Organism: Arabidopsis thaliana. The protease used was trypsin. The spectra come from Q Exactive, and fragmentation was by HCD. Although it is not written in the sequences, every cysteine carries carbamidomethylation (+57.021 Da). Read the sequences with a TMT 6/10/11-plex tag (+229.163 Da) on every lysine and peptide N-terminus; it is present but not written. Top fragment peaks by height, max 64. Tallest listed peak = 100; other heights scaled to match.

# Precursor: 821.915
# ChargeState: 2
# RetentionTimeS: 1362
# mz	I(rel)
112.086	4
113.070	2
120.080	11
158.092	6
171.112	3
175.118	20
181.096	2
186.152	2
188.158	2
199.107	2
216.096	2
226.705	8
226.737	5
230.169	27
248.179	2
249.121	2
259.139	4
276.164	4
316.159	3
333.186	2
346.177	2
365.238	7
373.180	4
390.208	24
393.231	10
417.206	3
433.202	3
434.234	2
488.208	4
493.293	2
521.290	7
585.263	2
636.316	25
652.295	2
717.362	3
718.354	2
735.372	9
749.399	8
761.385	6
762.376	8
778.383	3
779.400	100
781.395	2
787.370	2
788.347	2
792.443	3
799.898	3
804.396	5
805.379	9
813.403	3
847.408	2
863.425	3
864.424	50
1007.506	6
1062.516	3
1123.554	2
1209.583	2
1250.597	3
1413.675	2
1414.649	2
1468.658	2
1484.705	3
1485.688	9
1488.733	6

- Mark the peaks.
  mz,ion
175.12,y1 +R
276.16,y2 +T
333.19,y3 +G
434.23,y4 +T
779.40,y7 +PTF
390.21,y7 2+
1007.51,y9 +LD
1250.60,y11 +QD
393.23,b1 +Y
521.29,b2 +Q
636.32,b3 +D
749.40,b4 +L
864.42,b5 +D
1062.52,b7 +PT
1209.58,b8 +F
158.09,y1-NH3
259.14,y2-NH3
316.16,y3-NH3
417.21,y4-NH3
761.39,y7-H2O
762.38,y7-NH3
847.41,b5-NH3
365.24,a1
493.29,a2
813.40,p-NH3 2+
171.11,int. PT-CO
181.10,int. PT-H2O
199.11,int. PT
249.12,int. TF
346.18,int. PTF
112.09,Imm-R-NH3
120.08,Imm-F
230.17,cleaved tag

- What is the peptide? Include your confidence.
  YQDLDPTFTGTR
Confidence: 99%
Not ruled out: none in contention